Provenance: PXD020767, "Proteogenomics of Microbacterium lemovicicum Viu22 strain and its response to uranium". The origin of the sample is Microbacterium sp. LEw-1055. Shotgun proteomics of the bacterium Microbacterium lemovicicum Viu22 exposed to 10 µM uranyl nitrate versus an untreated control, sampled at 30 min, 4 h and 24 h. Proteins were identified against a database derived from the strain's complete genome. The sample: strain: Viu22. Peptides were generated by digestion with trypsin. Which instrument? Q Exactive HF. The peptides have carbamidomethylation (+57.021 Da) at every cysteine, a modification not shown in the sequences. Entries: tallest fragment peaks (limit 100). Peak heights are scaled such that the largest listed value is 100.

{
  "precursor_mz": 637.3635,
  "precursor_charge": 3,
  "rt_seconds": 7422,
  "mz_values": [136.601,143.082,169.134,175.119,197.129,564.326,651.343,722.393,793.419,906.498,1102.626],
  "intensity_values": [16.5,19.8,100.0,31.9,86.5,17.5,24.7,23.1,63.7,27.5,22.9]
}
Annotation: 143.082 is b_2 | 169.134 is internal-VP-28 | 175.119 is y_1 | 197.129 is internal-VP | 651.343 is y_5 | 793.419 is y_7 | 906.498 is y_8 | 1102.626 is y_10
Call: AAVDVGVPVPVLAASLFER
P(correct): 90%
Molecular formula: C88H144N22O25 | Calculated mass: 1909.0673 Da | Explained intensity: 87% | Bonds covered: 6 of 18 | Measured neutral mass: 1909.069 Da